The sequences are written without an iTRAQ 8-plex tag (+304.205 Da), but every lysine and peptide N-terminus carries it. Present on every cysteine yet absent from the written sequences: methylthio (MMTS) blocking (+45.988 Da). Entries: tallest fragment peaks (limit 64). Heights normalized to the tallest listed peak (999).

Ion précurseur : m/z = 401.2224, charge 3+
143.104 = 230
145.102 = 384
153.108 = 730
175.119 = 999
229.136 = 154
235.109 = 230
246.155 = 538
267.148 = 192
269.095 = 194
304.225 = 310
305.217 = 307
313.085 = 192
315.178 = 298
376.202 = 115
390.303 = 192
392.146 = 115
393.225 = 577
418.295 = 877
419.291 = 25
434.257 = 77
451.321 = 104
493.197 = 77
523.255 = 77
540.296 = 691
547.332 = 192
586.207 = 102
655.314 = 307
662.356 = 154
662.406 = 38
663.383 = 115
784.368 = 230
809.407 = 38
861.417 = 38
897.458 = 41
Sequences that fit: {"LEDFFAR": "99%"}
Theoretical neutral mass: 1200.6446 Da
Mass error: +0.7 ppm
Residues whose order the peaks leave open: none
Labelled peaks:
y1: 175.12
y2: 246.16
y3-NH3: 376.20
a1: 390.30
int. EDF: 392.15
y3: 393.23
b1: 418.30
y4: 540.30
b2: 547.33
y5: 655.31
b3: 662.36
y6: 784.37

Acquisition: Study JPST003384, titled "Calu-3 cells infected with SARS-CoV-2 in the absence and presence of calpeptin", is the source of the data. This one is from Homo sapiens. Experimental condition: strain: Calu-3; material: cells. Proteolysis was carried out with trypsin. Instrument: TripleTOF 5600.